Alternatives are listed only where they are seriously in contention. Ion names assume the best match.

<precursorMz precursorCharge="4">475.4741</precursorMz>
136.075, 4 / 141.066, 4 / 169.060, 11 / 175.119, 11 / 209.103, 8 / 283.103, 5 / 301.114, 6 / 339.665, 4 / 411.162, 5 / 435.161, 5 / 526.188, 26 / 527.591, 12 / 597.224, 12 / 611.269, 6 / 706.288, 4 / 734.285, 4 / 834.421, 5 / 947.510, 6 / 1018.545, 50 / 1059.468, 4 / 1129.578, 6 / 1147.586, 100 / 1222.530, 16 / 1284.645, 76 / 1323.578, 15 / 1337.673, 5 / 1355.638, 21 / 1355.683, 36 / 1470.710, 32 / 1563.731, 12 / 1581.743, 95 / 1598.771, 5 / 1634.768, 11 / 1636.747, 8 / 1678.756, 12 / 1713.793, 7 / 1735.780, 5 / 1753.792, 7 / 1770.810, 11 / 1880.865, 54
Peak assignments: 175.119 (y1 +R); 339.665 (y6++); 834.421 (y7 +R); 947.510 (y8 +I); 1018.545 (y9 +A); 1147.586 (y10 +E); 1284.645 (y11 +H); 1355.683 (y12 +A); 1470.710 (y13 +D); 1598.771 (y14 +Q); 1713.793 (y15 +D); 1770.810 (y16 +G); 301.114 (b3 +QGD); 1129.578 (y10-H2O); 1337.673 (y12-H2O); 1581.743 (y14-NH3); 1753.792 (y16-NH3); 169.060 (b2-NH3); 283.103 (b3-H2O); 411.162 (b4-H2O); 526.188 (b5-H2O); 597.224 (b6-H2O); 734.285 (b7-H2O); 209.103 (int. AH)
Best match: QGDQDAHEAIRPSSTMR [firm, 99%]
Modified residues: none; Calculated mass: 1897.8701 Da; Error: -1.5 ppm; Intensity explained: 73%; Cleavages seen: 12 of 16; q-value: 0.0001; Neutral mass: 1897.867 Da; Order taken from the database: P12-M16

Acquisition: The origin of the sample is Staphylococcus aureus. The sample: extract: insoluble protein fraction, trypsin digest. The peptides come from proteins digested with trypsin. Mass spectrometer used: Q Exactive.